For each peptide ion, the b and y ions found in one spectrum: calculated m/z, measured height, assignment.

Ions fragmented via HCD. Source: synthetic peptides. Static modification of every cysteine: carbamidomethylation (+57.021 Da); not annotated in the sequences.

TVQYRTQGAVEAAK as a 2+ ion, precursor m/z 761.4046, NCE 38
MZ=1375.696|INT=14.2 = b13
MZ=1321.686|INT=11.4 = y12
MZ=1304.659|INT=27.0 = b12
MZ=1233.622|INT=81.0 = b11
MZ=1193.627|INT=9.8 = y11
MZ=1104.580|INT=47.7 = b10
MZ=1030.564|INT=4.2 = y10
MZ=1005.511|INT=100.0 = b9
MZ=934.474|INT=18.7 = b8
MZ=877.453|INT=19.8 = b7
MZ=874.463|INT=5.5 = y9
MZ=749.394|INT=7.4 = b6
MZ=661.347|INT=7.7 = y12(2+)
MZ=652.833|INT=3.5 = b12(2+)
MZ=648.346|INT=15.0 = b5
MZ=645.357|INT=9.1 = y7
MZ=617.315|INT=4.3 = b11(2+)
MZ=588.335|INT=2.6 = y6
MZ=552.793|INT=6.6 = b10(2+)
MZ=503.259|INT=31.1 = b9(2+)
MZ=492.245|INT=2.0 = b4
MZ=467.741|INT=13.8 = b8(2+)
MZ=439.230|INT=4.6 = b7(2+)
MZ=418.230|INT=30.7 = y4
MZ=329.182|INT=23.4 = b3
MZ=289.187|INT=63.9 = y3
MZ=218.150|INT=92.2 = y2
MZ=201.123|INT=47.3 = b2
MZ=147.113|INT=100.0 = y1

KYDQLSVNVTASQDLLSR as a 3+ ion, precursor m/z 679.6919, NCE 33
MZ=1203.633|INT=6.4 = y11
MZ=1089.590|INT=9.3 = y10
MZ=1047.547|INT=13.5 = b9
MZ=990.521|INT=75.0 = y9
MZ=948.479|INT=54.3 = b8
MZ=889.474|INT=83.4 = y8
MZ=834.436|INT=32.5 = b7
MZ=818.437|INT=100.0 = y7
MZ=735.367|INT=23.0 = b6
MZ=731.405|INT=33.8 = y6
MZ=648.335|INT=27.4 = b5
MZ=603.346|INT=46.3 = y5
MZ=574.801|INT=10.2 = b10(2+)
MZ=535.251|INT=8.1 = b4
MZ=524.277|INT=10.5 = b9(2+)
MZ=488.319|INT=36.7 = y4
MZ=474.743|INT=4.7 = b8(2+)
MZ=445.241|INT=3.2 = y8(2+)
MZ=407.193|INT=4.0 = b3
MZ=375.235|INT=22.0 = y3
MZ=368.187|INT=6.7 = b6(2+)
MZ=268.129|INT=2.9 = b4(2+)
MZ=262.151|INT=26.5 = y2
MZ=175.119|INT=29.8 = y1

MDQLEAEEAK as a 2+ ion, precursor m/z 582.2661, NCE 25
MZ=1032.484|INT=54.6 = y9
MZ=1017.419|INT=1.0 = b9
MZ=946.382|INT=2.7 = b8
MZ=917.457|INT=41.7 = y8
MZ=817.340|INT=3.2 = b7
MZ=789.399|INT=76.9 = y7
MZ=688.297|INT=3.4 = b6
MZ=676.315|INT=100.0 = y6
MZ=617.260|INT=7.2 = b5
MZ=547.272|INT=52.3 = y5
MZ=516.746|INT=7.0 = y9(2+)
MZ=488.217|INT=19.1 = b4
MZ=476.235|INT=16.8 = y4
MZ=459.232|INT=24.6 = y8(2+)
MZ=375.133|INT=65.6 = b3
MZ=347.193|INT=11.2 = y3
MZ=338.661|INT=1.7 = y6(2+)
MZ=247.075|INT=38.9 = b2
MZ=218.150|INT=15.3 = y2
MZ=147.113|INT=7.9 = y1

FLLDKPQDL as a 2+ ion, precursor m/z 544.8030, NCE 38
MZ=957.504|INT=0.3 = b8
MZ=941.530|INT=2.6 = y8
MZ=842.477|INT=0.2 = b7
MZ=828.446|INT=18.7 = y7
MZ=715.362|INT=14.5 = y6
MZ=714.419|INT=0.3 = b6
MZ=617.366|INT=0.2 = b5
MZ=600.335|INT=14.8 = y5
MZ=489.271|INT=1.2 = b4
MZ=472.240|INT=100.0 = y4
MZ=375.187|INT=7.9 = y3
MZ=374.244|INT=0.5 = b3
MZ=261.160|INT=26.7 = b2
MZ=247.129|INT=4.2 = y2
MZ=132.102|INT=6.1 = y1

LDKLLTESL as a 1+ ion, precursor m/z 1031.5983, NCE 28
MZ=918.514|INT=6.7 = y8
MZ=900.504|INT=41.0 = b8
MZ=813.472|INT=67.3 = b7
MZ=803.487|INT=17.8 = y7
MZ=684.429|INT=51.5 = b6
MZ=675.392|INT=9.0 = y6
MZ=583.381|INT=100.0 = b5
MZ=562.308|INT=7.6 = y5
MZ=470.297|INT=97.1 = b4
MZ=357.213|INT=26.5 = b3

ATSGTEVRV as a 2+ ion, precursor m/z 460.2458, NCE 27
MZ=848.447|INT=3.0 = y8
MZ=802.405|INT=4.5 = b8
MZ=747.400|INT=100.0 = y7
MZ=660.367|INT=29.2 = y6
MZ=603.346|INT=11.3 = y5
MZ=502.298|INT=10.9 = y4
MZ=424.727|INT=6.2 = y8(2+)
MZ=418.193|INT=0.6 = b5
MZ=401.706|INT=2.7 = b8(2+)
MZ=374.203|INT=3.6 = y7(2+)
MZ=373.256|INT=9.8 = y3
MZ=330.687|INT=0.5 = y6(2+)
MZ=317.146|INT=1.1 = b4
MZ=302.177|INT=1.8 = y5(2+)
MZ=274.187|INT=4.1 = y2
MZ=173.092|INT=29.2 = b2
MZ=118.086|INT=2.1 = y1

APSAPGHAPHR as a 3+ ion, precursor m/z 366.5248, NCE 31
MZ=771.401|INT=30.8 = y7
MZ=480.268|INT=39.4 = y4
MZ=465.239|INT=37.5 = y9(2+)
MZ=421.723|INT=16.8 = y8(2+)
MZ=409.231|INT=63.2 = y3
MZ=386.204|INT=100.0 = y7(2+)
MZ=309.653|INT=21.4 = b7(2+)
MZ=309.167|INT=19.6 = y5(2+)
MZ=175.119|INT=35.2 = y1